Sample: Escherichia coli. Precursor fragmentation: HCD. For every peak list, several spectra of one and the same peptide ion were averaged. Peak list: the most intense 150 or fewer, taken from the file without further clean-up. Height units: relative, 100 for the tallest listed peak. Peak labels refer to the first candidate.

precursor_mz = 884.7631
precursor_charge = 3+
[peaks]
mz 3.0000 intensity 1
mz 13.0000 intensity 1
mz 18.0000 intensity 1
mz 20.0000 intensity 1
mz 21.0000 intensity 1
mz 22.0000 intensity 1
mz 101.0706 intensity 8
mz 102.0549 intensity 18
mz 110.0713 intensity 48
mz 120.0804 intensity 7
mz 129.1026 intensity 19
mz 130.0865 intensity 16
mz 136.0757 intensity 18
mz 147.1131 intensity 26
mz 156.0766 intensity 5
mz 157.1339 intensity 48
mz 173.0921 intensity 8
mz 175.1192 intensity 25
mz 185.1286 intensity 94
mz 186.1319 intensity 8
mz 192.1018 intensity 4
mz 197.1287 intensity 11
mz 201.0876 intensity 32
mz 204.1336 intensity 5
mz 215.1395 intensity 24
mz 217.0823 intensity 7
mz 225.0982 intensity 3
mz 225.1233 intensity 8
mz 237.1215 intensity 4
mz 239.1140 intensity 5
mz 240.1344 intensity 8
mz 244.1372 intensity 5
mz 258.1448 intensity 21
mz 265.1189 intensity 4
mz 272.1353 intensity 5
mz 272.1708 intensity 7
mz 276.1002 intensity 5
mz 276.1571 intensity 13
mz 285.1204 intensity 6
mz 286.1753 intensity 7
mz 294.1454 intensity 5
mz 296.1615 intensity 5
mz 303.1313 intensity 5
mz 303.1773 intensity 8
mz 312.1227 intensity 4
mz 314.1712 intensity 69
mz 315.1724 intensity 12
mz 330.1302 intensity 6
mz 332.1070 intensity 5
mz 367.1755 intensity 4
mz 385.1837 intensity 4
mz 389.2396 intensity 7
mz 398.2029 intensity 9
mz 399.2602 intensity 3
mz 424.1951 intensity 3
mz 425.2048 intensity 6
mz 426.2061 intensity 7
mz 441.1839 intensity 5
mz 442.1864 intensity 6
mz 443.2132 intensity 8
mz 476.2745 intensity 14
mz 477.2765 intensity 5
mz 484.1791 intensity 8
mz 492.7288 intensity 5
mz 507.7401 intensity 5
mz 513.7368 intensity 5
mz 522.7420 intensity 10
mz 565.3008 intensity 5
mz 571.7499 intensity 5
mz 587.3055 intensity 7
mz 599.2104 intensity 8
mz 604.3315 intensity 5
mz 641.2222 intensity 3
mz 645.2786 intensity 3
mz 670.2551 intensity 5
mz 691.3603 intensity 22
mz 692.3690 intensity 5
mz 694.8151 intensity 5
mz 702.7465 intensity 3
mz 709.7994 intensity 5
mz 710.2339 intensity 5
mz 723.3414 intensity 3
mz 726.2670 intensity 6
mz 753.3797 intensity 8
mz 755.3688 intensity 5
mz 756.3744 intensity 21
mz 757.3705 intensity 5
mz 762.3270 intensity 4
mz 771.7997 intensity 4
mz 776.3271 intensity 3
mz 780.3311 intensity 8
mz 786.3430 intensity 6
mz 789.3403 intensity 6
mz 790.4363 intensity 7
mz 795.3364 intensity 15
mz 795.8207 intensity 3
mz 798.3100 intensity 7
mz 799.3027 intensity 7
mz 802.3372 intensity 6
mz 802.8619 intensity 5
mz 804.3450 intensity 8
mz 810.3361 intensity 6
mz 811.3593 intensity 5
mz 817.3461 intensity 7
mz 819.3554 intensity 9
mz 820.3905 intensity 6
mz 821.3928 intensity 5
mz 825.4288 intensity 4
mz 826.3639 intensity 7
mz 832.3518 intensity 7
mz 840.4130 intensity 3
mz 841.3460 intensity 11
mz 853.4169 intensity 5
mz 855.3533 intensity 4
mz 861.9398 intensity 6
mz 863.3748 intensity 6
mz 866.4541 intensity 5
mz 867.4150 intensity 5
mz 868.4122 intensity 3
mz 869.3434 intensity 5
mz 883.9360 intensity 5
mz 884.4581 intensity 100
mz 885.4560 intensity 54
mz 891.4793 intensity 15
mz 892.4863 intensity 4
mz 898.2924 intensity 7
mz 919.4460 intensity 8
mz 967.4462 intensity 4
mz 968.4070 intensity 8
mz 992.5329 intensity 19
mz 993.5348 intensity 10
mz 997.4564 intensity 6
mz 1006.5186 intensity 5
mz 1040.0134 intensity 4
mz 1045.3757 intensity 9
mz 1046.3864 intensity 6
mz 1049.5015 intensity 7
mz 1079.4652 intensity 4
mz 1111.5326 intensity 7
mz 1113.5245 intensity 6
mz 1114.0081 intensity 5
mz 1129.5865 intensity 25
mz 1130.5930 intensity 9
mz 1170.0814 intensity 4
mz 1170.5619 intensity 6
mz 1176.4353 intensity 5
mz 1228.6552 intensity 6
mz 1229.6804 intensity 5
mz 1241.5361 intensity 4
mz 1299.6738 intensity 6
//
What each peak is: 101.0706: immonium Q | 102.0549: immonium E | 110.0713: immonium H | 129.1026: y1-H2O | 130.0865: y1-NH3 | 147.1131: y1 | 157.1339: a2 | 173.0921: AE-CO internal | 185.1286: b2 | 186.1319: b2 isotope | 201.0876: AE internal | 217.0823: ES internal | 225.0982: HS internal | 239.1140: HT internal | 258.1448: y2-H2O | 276.1571: y2 | 285.1204: SQS-H2O internal | 286.1753: a3 | 296.1615: b3-H2O | 303.1313: SQS internal | 314.1712: b3 | 315.1724: VSQ internal | 389.2396: y3 | 424.1951: HSAQ internal | 443.2132: AELE internal | 476.2745: y4 | 477.2765: y4 isotope | 565.3008: y10²⁺ | 587.3055: y5-NH3 | 604.3315: y5 | 691.3603: y6 | 692.3690: y6 isotope | 790.4363: y7 | 853.4169: y16-NH3²⁺ | 861.9398: y16²⁺ | 891.4793: y8 | 892.4863: y8 isotope | 919.4460: y17²⁺ | 992.5329: y9 | 993.5348: y9 isotope | 1040.0134: y20-H2O²⁺ | 1113.5245: y21²⁺ | 1114.0081: y21²⁺ isotope | 1129.5865: y10 | 1130.5930: y10 isotope | 1170.0814: y22²⁺ | 1228.6552: y11 | 1299.6738: y12
Putative peptide: IAELESGDDHSAQAVHTTVSQSLEK, probability 99%
Mods: none | Monoisotopic mass: 2651.2675 Da | Share of listed intensity explained: 48% | Backbone bonds with an ion: 17 of 24 | From protein: Uncharacterized protein YfcL (yfcL, P64540) | Protein positions: 39-63 | Protein's organism: Escherichia coli | Residues whose order the peaks leave open: I1-A2, E5-D8, H10-Q13